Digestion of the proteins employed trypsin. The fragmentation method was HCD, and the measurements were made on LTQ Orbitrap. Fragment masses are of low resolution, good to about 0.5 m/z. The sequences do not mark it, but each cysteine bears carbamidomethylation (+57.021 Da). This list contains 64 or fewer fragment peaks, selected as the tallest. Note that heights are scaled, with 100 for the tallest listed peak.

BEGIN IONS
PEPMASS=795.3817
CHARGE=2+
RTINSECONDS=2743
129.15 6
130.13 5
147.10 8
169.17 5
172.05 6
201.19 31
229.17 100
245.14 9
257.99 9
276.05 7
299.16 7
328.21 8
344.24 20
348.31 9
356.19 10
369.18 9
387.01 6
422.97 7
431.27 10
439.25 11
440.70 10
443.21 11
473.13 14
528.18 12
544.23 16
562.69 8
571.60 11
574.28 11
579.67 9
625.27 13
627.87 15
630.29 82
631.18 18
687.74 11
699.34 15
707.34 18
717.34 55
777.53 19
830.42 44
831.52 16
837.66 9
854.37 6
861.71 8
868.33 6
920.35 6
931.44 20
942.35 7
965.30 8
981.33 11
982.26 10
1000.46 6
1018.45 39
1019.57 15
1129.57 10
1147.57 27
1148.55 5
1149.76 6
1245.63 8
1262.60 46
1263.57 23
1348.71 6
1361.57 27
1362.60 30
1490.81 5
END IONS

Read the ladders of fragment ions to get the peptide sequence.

For precursor m/z 795.3817 and charge 2+: neutral mass 1588.749 Da.

Here is the y series, read from the C-terminus and starting from water plus a proton (19.018):
y1 147.10: +128.08 = K/Q
y(n) 630.29: +483.19 = a gap that this step does not resolve
y(n) 717.34: +87.05 = S
y(n) 830.42: +113.08 = L/I
y(n) 931.44: +101.02 = T
y(n) 1018.45: +87.01 = S
y(n) 1147.57: +129.12 = E
y(n) 1262.60: +115.03 = D
y(n) 1361.57: +98.97 = V
y(n) 1490.81: +129.24 = E
Step from the final y ion to the whole peptide (MH+): 98.95 = V

b ladder from the N-terminus, baseline proton = 1.007:
b2 229.17: +228.16 = perhaps D + L/I, or E + V, or M + P, or N + N (order unknown)
b3 328.21: +99.04 = V
b4 443.21: +115.00 = D

Putting the steps together: VEVDESTLS[483.19](K/Q). This is not a full sequence. L = Leu or Ile.

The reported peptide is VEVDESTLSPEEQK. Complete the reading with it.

PEEQ accounts for the 483.19 gap (calc. 483.197).
Its calculated mass is 1588.747 Da, and the precursor gives 1588.749.

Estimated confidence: near certain
Peak annotations:
129.15,y1-H2O
147.10,y1
201.19,a2
229.17,b2
328.21,b3
443.21,b4
544.23,a5
574.28,y10^2
630.29,y5
631.18,y5 isotope
699.34,y6-H2O
717.34,y6
830.42,y7
831.52,y7 isotope
931.44,y8
942.35,b9-H2O
1000.46,y9-H2O
1018.45,y9
1019.57,y9 isotope
1129.57,y10-H2O
1147.57,y10
1148.55,y10 isotope
1245.63,y11-NH3
1262.60,y11
1263.57,y11 isotope
1361.57,y12
1490.81,y13